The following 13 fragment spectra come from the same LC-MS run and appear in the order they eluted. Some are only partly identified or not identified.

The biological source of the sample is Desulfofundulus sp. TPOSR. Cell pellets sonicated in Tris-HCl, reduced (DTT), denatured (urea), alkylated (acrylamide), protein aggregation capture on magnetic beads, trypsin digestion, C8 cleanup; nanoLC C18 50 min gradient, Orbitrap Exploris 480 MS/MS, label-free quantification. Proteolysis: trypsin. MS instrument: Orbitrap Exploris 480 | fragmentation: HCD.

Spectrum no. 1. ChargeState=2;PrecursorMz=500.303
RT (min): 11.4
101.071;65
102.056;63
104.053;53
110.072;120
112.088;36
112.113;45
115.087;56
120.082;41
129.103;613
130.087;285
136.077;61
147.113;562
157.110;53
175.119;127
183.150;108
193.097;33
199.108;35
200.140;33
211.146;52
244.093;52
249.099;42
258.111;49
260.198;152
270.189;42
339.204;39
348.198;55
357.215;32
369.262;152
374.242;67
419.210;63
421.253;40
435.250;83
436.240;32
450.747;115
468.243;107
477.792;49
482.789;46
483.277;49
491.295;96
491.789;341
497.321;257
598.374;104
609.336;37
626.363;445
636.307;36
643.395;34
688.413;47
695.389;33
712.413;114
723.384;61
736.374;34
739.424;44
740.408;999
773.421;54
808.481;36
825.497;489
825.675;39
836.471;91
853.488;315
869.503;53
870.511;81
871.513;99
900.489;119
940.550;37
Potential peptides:
1) RLVQENLK 99%
Matched peaks: 101.071 imm Q, 102.056 imm E, 112.088 imm R-NH3, 129.103 y1-H2O, 130.087 y1-NH3, 147.113 y1, 244.093 internal EN, 258.111 internal QE, 260.198 y2, 357.215 y3-NH3, 369.262 b3, 374.242 y3, 491.295 prec-H2O++, 491.789 prec-NH3++, 497.321 b4, 609.336 b5-NH3, 626.363 b5, 712.413 a6, 723.384 b6-NH3, 740.408 b6, 825.497 a7, 836.471 b7-NH3, 853.488 b7

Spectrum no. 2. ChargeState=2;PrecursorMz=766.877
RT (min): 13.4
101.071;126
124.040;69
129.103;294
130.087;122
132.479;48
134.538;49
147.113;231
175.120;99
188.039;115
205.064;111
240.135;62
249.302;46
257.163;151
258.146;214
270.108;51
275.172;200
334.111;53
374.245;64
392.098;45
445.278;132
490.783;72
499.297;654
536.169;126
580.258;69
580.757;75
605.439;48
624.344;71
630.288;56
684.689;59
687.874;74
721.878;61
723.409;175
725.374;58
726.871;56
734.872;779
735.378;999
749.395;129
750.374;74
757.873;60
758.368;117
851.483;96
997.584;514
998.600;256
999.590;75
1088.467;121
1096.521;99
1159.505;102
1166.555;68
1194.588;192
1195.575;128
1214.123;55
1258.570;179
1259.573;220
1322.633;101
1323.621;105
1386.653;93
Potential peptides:
1) GM(ox)ESDPRGLEAVQK 99%
Matched peaks: 101.071 imm Q, 129.103 y1-H2O, 130.087 y1-NH3, 147.113 y1, 205.064 b2, 257.163 y2-H2O, 258.146 y2-NH3, 270.108 b3-CH4SO, 275.172 y2, 334.111 b3, 374.245 y3, 445.278 y4, 490.783 y9-NH3++, 499.297 y9++, 536.169 b5, 580.258 b11++, 580.757 b11++ isotope, 734.872 prec-CH4SO++, 735.378 prec-CH4SO++ isotope, 757.873 prec-H2O++, 758.368 prec-NH3++, 997.584 y9, 1088.467 b10, 1159.505 b11, 1258.570 b12, 1259.573 b12 isotope, 1322.633 b13-CH4SO, 1386.653 b13

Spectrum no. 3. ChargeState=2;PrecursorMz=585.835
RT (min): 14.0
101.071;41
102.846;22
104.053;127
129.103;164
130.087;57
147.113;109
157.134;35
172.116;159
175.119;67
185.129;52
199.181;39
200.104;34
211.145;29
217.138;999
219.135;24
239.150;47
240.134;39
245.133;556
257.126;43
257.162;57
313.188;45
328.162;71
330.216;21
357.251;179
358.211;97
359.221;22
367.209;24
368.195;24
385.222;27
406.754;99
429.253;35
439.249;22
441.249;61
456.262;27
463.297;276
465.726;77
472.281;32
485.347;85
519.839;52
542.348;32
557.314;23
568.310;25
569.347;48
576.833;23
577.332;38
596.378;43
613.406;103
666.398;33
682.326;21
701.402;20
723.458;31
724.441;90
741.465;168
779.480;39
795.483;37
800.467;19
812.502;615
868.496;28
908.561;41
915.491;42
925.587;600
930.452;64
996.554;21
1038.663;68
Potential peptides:
1) VRDVGEVIQR 90%
Matched peaks: 101.071 imm Q, 175.119 y1, 239.150 b2-NH3, 576.833 prec-H2O++, 577.332 prec-NH3++, 701.402 y6, 800.467 y7, 868.496 b8, 915.491 y8, 996.554 b9
Another precursor seems to contribute: MIIAQQKPIK (2+, m/z 585.36): 147.113 y1, 245.133 b2, 357.251 y3, 429.253 b4, 485.347 y4, 557.314 b5, 613.406 y5, 741.465 y6, 812.502 y7, 925.587 y8

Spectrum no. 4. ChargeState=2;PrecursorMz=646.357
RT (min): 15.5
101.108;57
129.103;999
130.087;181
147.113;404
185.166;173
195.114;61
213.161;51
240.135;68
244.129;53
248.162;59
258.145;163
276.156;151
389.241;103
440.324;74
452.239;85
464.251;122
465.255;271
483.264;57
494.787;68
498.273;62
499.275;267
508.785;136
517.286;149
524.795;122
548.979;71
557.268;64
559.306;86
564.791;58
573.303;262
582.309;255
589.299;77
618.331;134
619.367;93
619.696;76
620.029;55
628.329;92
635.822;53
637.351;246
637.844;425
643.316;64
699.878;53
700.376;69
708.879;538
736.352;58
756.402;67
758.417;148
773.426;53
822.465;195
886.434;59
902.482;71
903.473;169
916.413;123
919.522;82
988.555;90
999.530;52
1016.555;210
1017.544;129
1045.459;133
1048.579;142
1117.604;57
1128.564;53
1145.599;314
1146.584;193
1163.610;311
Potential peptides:
1) KDENRLFLEK 99%
Matched peaks: 101.108 a1, 129.103 y1-H2O, 130.087 y1-NH3, 147.113 y1, 244.129 b2, 258.145 y2-H2O, 276.156 y2, 389.241 y3, 452.239 b7++, 508.785 b8++, 524.795 y8++, 564.791 b9-NH3++, 573.303 b9++, 582.309 y9++, 637.351 prec-H2O++, 637.844 prec-NH3++, 643.316 b5, 756.402 b6, 903.473 b7, 988.555 a8, 999.530 b8-NH3, 1016.555 b8, 1048.579 y8, 1117.604 a9, 1128.564 b9-NH3, 1145.599 b9, 1146.584 y9-NH3, 1163.610 y9
Another precursor seems to contribute: DGREVPFDETK (2+, m/z 646.81): 248.162 y2, 557.268 b5, 736.352 y6, 916.413 b8, 1045.459 b9

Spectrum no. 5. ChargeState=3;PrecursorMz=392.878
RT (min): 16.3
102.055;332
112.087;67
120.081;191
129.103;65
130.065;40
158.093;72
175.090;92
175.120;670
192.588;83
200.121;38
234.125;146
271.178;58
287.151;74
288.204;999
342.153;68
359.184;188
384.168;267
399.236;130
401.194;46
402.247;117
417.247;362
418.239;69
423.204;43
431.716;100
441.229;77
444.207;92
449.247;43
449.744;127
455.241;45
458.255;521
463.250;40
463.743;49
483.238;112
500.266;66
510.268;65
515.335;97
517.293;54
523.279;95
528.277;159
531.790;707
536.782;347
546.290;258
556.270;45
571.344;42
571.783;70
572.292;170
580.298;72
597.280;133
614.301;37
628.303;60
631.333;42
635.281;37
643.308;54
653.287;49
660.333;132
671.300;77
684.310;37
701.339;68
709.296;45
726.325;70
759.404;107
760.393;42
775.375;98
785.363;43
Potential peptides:
1) NFRVNEEIR 99%
Matched peaks: 102.055 imm E, 112.087 imm R-NH3, 120.081 imm F, 158.093 y1-NH3, 175.120 y1, 200.121 y3-H2O++, 234.125 a2, 271.178 y2-NH3, 288.204 y2, 399.236 y3-H2O, 401.194 b3-NH3, 417.247 y3, 449.247 y7-H2O++, 449.744 y7-NH3++, 458.255 y7++, 500.266 b4-NH3, 517.293 b4, 523.279 y8-NH3++, 528.277 y4-H2O, 531.790 y8++, 546.290 y4, 614.301 b5-NH3, 631.333 b5, 643.308 y5-NH3, 660.333 y5, 759.404 y6

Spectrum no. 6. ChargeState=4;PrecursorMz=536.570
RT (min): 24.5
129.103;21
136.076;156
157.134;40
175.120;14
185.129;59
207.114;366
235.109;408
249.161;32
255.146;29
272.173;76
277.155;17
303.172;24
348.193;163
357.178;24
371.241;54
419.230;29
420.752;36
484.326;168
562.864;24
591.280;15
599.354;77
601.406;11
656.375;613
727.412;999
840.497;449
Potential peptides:
1) KIEKELDYPGQIKVTIIR 60%
2) something else 40%
Matched peaks: 136.076 imm Y, 175.120 y1, 484.326 y4-H2O, 562.864 y10++, 601.406 y5

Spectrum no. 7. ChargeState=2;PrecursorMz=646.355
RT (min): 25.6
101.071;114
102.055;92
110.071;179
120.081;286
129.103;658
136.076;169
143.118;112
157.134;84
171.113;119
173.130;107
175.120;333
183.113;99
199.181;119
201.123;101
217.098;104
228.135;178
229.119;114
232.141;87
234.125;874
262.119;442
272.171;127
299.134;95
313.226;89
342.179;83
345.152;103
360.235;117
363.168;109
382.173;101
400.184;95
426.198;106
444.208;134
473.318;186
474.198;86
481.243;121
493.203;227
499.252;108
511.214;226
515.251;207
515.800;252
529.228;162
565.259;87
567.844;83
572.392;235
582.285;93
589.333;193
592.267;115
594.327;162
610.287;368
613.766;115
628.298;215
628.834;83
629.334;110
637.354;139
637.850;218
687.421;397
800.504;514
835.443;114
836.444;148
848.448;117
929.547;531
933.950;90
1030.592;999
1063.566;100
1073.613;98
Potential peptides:
1) NFTELDVIKGR 99%
Matched peaks: 102.055 imm E, 120.081 imm F, 175.120 y1, 201.123 internal LD-CO, 229.119 internal LD, 232.141 y2, 234.125 a2, 262.119 b2, 345.152 b3-H2O, 360.235 y3, 363.168 b3, 473.318 y4, 474.198 b4-H2O, 515.800 y9++, 572.392 y5, 589.333 y10++, 637.354 prec-H2O++, 637.850 prec-NH3++, 687.421 y6, 800.504 y7, 929.547 y8, 1030.592 y9

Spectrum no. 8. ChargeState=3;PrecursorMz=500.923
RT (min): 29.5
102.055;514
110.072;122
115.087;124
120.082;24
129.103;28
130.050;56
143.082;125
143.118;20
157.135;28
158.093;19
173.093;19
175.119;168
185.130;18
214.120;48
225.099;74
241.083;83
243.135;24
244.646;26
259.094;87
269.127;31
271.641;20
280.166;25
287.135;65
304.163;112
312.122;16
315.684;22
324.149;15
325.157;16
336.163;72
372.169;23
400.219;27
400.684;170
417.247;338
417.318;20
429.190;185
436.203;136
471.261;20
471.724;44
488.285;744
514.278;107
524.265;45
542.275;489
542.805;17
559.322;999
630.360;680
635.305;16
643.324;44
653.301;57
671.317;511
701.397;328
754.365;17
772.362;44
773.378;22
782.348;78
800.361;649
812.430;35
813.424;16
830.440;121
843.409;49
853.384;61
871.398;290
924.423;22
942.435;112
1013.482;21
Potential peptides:
1) (pyro)-QLAM(ox)EVEALREGR 90%
Matched peaks: 102.055 imm E, 158.093 y1-NH3, 175.119 y1, 315.684 y5++, 630.360 y5, 635.305 b11++, 653.301 b6-H2O, 671.317 b6, 701.397 y6, 782.348 b7-H2O, 800.361 b7, 812.430 y7-H2O, 813.424 y7-NH3, 830.440 y7, 853.384 b8-H2O, 871.398 b8

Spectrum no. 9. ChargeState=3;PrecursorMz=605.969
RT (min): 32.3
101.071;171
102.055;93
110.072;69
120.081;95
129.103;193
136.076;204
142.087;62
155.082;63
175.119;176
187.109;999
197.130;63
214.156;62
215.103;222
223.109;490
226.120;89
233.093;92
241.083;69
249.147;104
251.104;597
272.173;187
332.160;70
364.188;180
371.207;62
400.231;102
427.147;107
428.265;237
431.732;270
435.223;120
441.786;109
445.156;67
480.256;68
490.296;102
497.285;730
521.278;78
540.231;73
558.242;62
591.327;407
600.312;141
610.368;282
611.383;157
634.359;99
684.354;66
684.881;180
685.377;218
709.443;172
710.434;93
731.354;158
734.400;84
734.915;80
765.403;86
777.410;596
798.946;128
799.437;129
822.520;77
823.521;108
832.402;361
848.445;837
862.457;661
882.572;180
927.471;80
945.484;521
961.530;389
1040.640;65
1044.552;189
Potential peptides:
1) DVEEADLVLTMTQSHK 90%
Matched peaks: 101.071 imm Q, 102.055 imm E, 110.072 imm H, 129.103 y1-H2O, 187.109 a2, 215.103 b2, 371.207 y3, 445.156 internal EEAD, 600.312 y5, 731.354 y6, 832.402 y7, 927.471 y8-H2O, 945.484 y8, 1044.552 y9
Another precursor seems to contribute: SYIAWYGVPR (2+, m/z 606.32): 175.119 y1, 251.104 b2, 272.173 y2, 364.188 b3, 428.265 y4, 435.223 b4, 591.327 y5, 777.410 y6, 848.445 y7, 961.530 y8

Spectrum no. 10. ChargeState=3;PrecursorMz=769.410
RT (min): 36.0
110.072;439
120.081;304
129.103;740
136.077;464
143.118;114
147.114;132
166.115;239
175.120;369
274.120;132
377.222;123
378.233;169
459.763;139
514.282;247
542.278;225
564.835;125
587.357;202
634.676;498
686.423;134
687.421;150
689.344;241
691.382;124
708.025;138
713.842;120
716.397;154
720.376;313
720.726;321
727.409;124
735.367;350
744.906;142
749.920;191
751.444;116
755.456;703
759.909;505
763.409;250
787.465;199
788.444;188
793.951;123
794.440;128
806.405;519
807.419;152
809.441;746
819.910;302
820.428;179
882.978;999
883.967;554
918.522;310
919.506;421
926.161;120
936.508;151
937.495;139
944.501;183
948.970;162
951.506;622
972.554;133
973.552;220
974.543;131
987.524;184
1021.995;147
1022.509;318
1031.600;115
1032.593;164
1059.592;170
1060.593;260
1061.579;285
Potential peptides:
1) FSGLHFVSGLSNVSFGLPERR 90%
Matched peaks: 110.072 imm H, 120.081 imm F, 166.115 y2++, 175.120 y1, 274.120 b3-H2O, 514.282 b10-H2O++, 542.278 b5, 689.344 b6, 716.397 y13++, 759.909 y14++, 763.409 prec-H2O+++, 809.441 y15++, 882.978 y16++, 944.501 y8-NH3, 951.506 y17++, 1060.593 y9

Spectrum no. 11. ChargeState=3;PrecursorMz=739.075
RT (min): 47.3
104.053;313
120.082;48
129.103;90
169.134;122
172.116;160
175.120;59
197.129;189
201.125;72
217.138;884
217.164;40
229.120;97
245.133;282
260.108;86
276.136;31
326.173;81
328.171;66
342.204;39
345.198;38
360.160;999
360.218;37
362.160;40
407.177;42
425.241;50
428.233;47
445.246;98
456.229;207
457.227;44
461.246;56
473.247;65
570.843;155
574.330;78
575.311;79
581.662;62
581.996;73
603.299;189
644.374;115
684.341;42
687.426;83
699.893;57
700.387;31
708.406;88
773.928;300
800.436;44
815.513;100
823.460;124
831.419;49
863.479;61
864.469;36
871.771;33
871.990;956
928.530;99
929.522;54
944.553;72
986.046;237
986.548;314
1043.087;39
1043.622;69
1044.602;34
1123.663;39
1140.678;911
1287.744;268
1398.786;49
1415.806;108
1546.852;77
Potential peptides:
1) MIDLPVMQFPVEKLINTAR 99%
Matched peaks: 104.053 imm M, 120.082 imm F, 169.134 internal PV-CO, 175.120 y1, 197.129 internal PV, 201.125 internal ID-CO, 217.138 a2, 229.120 internal ID, 245.133 b2, 260.108 internal MQ, 276.136 internal QF, 326.173 internal DLP, 328.171 internal PVM, 342.204 internal IDL, 360.160 b3, 407.177 internal MQF, 425.241 internal DLPV, 456.229 internal PVMQ, 461.246 y4, 473.247 b4, 570.843 y10++, 574.330 y5, 603.299 internal PVMQF, 644.374 y11++, 687.426 y6, 699.893 y12-NH3++, 708.406 y12++, 773.928 y13++, 815.513 y7, 823.460 y14++, 863.479 y15-NH3++, 871.990 y15++, 928.530 y16++, 944.553 y8, 986.046 y17++, 986.548 y17++ isotope, 1043.622 y9, 1123.663 y10-NH3, 1140.678 y10, 1287.744 y11, 1398.786 y12-NH3, 1415.806 y12, 1546.852 y13

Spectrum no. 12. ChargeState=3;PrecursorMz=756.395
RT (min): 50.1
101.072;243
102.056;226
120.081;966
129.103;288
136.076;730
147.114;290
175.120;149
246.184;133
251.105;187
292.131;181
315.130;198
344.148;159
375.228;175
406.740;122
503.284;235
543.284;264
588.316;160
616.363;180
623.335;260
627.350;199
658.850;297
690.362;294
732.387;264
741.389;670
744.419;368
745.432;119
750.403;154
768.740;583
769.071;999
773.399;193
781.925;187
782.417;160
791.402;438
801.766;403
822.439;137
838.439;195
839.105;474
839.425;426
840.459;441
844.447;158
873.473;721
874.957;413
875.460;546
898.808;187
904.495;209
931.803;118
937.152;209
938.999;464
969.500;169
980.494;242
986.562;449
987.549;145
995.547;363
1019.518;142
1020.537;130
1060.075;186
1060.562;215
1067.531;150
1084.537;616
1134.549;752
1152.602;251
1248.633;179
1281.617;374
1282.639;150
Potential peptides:
1) IRSADFTLDDFLEQLQEVK 99%
Matched peaks: 101.072 imm Q, 102.056 imm E, 120.081 imm F, 129.103 y1-H2O, 147.114 y1, 246.184 y2, 344.148 internal LDD, 375.228 y3, 503.284 y4, 543.284 b5, 616.363 y5, 690.362 b6, 744.419 y6, 750.403 prec-H2O+++, 773.399 b7-H2O, 791.402 b7, 873.473 y7, 904.495 b8, 986.562 y8, 1019.518 b9, 1134.549 b10, 1248.633 y10, 1281.617 b11

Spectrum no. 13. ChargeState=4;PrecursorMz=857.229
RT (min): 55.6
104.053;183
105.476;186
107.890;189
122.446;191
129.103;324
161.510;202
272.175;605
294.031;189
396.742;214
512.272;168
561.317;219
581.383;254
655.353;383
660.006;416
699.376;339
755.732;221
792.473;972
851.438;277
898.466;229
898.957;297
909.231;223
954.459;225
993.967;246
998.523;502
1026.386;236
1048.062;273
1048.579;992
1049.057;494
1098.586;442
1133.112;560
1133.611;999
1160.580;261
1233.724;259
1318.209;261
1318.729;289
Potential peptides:
1) RRPVPIPGSEFVMDVDTVVVAIGQAPNPLVPR 90%
Matched peaks: 104.053 imm M, 272.175 y2, 396.742 y7++, 581.383 y5, 755.732 b21+++, 792.473 y7, 898.466 b16++, 998.523 b18++, 1048.062 b19++, 1048.579 y10, 1133.112 b21++, 1133.611 b21++ isotope, 1318.729 b12-NH3